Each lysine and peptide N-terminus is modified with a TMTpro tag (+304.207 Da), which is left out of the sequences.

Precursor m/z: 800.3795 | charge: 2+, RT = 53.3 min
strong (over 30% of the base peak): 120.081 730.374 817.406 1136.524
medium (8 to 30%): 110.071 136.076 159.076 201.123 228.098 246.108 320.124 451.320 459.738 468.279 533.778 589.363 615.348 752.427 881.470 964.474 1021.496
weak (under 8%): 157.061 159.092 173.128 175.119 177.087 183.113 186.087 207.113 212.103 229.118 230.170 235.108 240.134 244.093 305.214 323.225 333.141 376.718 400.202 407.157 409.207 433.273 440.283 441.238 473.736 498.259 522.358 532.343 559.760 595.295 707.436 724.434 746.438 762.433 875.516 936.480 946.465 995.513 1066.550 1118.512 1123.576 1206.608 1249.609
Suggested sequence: YFDSFGDLSSAS [confident, 99%]
Calculated monoisotopic mass: 1598.7425 Da; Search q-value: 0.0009; Precursor neutral mass: 1598.744 Da; Order not shown by the fragments: A11-S12
Ions assigned: b7 (1136.524), imm(F) (120.081), b4 (817.406), b3 (730.374), b1 (468.279), y2-18 (159.076), b2 (615.348), b5 (964.474), int FGD (320.124), imm(Y) (136.076), b6 (1021.496), y3-18 (246.108), int LS (201.123), y2 (177.087), a5 (936.480), b5-18 (946.465), b8 (1249.609), int DSFG (407.157), intact tag (305.214), int DL (229.118), y4-18 (333.141), int LS-18 (183.113), b7-18 (1118.512), int SF-28 (207.113), int LS-28 (173.128), a1 (440.283), int SF (235.108)

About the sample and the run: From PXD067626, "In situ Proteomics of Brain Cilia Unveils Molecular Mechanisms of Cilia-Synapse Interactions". The sample is from Mus musculus. Peptides were produced with trypsin as the protease. Fragmentation type: HCD.